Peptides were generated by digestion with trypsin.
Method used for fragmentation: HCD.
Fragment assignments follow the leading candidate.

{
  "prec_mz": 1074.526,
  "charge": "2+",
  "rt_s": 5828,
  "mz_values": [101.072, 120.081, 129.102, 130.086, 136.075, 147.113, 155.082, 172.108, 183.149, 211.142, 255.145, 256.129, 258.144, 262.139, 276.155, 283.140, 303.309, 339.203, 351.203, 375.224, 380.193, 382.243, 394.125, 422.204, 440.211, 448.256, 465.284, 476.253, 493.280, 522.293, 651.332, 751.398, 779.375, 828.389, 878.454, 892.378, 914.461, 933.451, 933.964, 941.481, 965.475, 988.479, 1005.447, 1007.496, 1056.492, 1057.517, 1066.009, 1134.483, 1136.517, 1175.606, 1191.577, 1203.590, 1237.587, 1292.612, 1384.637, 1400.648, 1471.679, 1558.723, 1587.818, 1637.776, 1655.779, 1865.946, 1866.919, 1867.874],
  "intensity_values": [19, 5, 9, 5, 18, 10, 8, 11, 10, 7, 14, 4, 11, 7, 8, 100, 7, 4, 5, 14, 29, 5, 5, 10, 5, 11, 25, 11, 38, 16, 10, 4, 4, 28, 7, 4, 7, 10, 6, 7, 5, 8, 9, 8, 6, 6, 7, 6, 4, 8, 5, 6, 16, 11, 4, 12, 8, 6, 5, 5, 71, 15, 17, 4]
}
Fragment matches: {"imm. Q": 101.072, "imm. F": 120.081, "y1-H2O": 129.102, "y1-NH3": 130.086, "imm. Y": 136.075, "y1": 147.113, "b2": 155.082, "int(PL-CO)": 183.149, "int(PL)": 211.142, "a3": 255.145, "int(PSA)": 256.129, "y2-H2O": 258.144, "y2": 276.155, "b3": 283.140, "int(QPL)": 339.203, "y3": 375.224, "b4": 380.193, "a5": 465.284, "b5-NH3": 476.253, "b5": 493.280, "y4": 522.293, "y5": 651.332, "y14++": 828.389, "y7": 878.454, "y16++": 933.451, "y17-H2O++": 988.479, "y8": 1007.496, "parent-NH3++": 1066.009, "y10": 1237.587, "b13": 1384.637, "y11": 1400.648, "y12": 1471.679, "y13": 1558.723, "y14-H2O": 1637.776, "y14": 1655.779, "y16": 1865.946}
Suggested sequence: PGQPLPSAYTEENIEFVEK (prob. 0.99)
Mods: none | Formula: C97H146N22O33 | Share of listed intensity explained: 75% | Bond coverage: 16 of 18 | Order not shown by the fragments: P1-G2, T10-E11